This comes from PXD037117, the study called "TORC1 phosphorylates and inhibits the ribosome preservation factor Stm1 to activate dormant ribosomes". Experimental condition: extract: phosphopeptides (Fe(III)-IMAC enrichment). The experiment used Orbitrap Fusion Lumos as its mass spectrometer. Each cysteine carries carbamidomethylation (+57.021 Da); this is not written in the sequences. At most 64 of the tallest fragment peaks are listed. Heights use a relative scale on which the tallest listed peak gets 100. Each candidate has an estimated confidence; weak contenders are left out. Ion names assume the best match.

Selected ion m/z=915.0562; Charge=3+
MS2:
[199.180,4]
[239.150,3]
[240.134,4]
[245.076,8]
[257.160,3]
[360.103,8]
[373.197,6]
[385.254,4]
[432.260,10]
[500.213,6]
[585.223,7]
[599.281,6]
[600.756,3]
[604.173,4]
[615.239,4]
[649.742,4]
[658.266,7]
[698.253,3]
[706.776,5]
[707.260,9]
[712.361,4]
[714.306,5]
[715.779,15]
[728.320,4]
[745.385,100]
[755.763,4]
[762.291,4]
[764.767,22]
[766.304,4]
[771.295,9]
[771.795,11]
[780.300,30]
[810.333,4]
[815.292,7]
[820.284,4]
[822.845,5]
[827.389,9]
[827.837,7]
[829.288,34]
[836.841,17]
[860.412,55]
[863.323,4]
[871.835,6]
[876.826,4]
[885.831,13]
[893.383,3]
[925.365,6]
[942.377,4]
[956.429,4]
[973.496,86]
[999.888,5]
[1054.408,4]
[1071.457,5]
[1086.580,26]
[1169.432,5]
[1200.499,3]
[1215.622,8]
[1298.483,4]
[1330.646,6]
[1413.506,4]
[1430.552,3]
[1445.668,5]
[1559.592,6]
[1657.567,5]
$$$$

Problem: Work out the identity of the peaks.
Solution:
239.15 → b2-H2O
240.13 → b2-NH3
245.08 → ED internal
257.16 → b2
360.10 → DED internal
373.20 → y6++
385.25 → b3
432.26 → y3
500.21 → PSEW internal
585.22 → b9++
599.28 → PSEWV internal
600.76 → b10-H3PO4++
649.74 → b10++
658.27 → b11-H3PO4++
698.25 → b11-H2O++
707.26 → b11++
712.36 → b6-H3PO4
715.78 → b12-H3PO4++
745.39 → y6
755.76 → b12-H2O++
764.77 → b12++
780.30 → b13-H3PO4++
810.33 → b6
820.28 → b13-H2O++
827.39 → b7-H3PO4
829.29 → b13++
836.84 → b14-H3PO4++
860.41 → y7
876.83 → b14-H2O++
885.83 → b14++
893.38 → b15-H3PO4++
925.37 → b7
942.38 → b15++
956.43 → b8-H3PO4
973.50 → y8
999.89 → b16++
1054.41 → b8
1071.46 → b9-H3PO4
1086.58 → y9
1169.43 → b9
1200.50 → b10-H3PO4
1215.62 → y10
1298.48 → b10
1330.65 → y11
1413.51 → b11
1430.55 → b12-H3PO4
1445.67 → y12
1559.59 → b13-H3PO4
1657.57 → b13

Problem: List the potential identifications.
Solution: KQKES(+79.97)EDEDEDDEIIDPSEWVK
Estimated probability: 0.99

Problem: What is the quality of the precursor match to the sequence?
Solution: Calculated m/z: 915.0550; error: +1.3 ppm.

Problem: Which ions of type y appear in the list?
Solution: y3, y6, y7, y8, y9, y10, y11 and y12.